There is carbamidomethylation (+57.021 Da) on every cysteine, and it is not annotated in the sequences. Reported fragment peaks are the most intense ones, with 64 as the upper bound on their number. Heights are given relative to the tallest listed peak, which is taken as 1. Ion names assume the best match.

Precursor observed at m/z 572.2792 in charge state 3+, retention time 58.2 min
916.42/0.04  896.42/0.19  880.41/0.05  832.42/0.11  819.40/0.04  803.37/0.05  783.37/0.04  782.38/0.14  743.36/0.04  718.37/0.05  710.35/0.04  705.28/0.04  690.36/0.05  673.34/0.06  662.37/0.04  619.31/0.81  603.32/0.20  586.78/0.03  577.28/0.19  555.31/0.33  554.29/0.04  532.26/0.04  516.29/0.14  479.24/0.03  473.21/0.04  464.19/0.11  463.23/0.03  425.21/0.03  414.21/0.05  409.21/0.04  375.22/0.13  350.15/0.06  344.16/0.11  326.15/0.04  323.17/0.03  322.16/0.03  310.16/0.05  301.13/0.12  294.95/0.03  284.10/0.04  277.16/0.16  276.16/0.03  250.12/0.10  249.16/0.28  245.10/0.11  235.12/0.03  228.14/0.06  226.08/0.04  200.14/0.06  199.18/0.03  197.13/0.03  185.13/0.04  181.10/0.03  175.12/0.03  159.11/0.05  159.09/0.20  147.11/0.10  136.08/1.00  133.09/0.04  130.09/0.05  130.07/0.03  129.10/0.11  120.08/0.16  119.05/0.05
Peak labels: 129.10 y1-H2O | 130.07 y2-NH3^2+ | 130.09 y1-NH3 | 136.08 Y immonium | 147.11 y1 | 159.09 W immonium | 200.14 internal NL-CO | 228.14 internal NL | 245.10 internal PM[Oxidation] | 249.16 a2 | 276.16 y2 | 277.16 b2 | 301.13 internal WN | 310.16 y5^2+ | 322.16 internal YW-CO | 344.16 internal PM[Oxidation]V | 350.15 internal YW | 375.22 y3 | 414.21 internal WNL | 463.23 b3 | 464.19 internal YWN | 473.21 internal PM[Oxidation]VE | 555.31 y5-CH4SO | 577.28 b4 | 619.31 y5 | 662.37 a5 | 673.34 b5-NH3 | 690.36 b5 | 782.38 y6 | 819.40 b6 | 832.42 y7-CH4SO | 896.42 y7 | 916.42 b7-NH3
Putative peptide: IYWNLENYPM[Oxidation]VEK
Estimated confidence: 0.99
Molecular formula: C80H115N17O23S
Calculated mass: 1713.8072 Da
Intensity explained: 75%

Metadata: Species of origin: Homo sapiens. enzyme=trypsin. Fragmentation was done with HCD.